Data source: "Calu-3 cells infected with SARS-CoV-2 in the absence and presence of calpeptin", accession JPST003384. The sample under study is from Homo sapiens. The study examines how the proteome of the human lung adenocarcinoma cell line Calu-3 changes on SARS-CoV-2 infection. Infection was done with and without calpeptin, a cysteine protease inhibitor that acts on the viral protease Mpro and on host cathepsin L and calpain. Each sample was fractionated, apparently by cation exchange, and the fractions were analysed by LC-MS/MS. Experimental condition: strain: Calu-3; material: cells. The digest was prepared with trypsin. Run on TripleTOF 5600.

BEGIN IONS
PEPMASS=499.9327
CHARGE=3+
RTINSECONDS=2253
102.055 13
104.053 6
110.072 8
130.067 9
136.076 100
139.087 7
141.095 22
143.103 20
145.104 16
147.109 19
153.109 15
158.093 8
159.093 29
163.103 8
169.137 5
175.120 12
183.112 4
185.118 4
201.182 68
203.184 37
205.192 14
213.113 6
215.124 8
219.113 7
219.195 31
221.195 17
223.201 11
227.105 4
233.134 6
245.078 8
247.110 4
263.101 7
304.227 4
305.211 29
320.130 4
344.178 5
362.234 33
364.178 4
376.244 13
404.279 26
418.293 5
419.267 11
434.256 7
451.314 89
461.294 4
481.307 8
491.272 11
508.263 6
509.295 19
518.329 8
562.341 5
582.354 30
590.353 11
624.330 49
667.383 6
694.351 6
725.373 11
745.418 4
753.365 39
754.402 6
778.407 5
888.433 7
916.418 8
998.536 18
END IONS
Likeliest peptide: [iTRAQ8plex]-GFDEYMK[iTRAQ8plex]
Est. probability: 0.99
Alternatives: none found
Elemental formula: C54[13C]14H104N14[15N]2O19S
Theoretical neutral mass: 1496.7795 Da
Precursor mass error: -2.1 ppm
Matched intensity: 43%
Backbone bonds with an ion: 6 of 6
Protein's organism: Homo sapiens
Order not fixed by the main ion series: none
Peak labels: 102.055: Imm-E, 104.053: Imm-M, 136.076: Imm-Y, 305.211: intact tag, 362.234: b1, 451.314: y1, 481.307: a2, 509.295: b2, 582.354: y2, 624.330: b3, 725.373: a4, 745.418: y3, 753.365: b4, 888.433: a5, 916.418: b5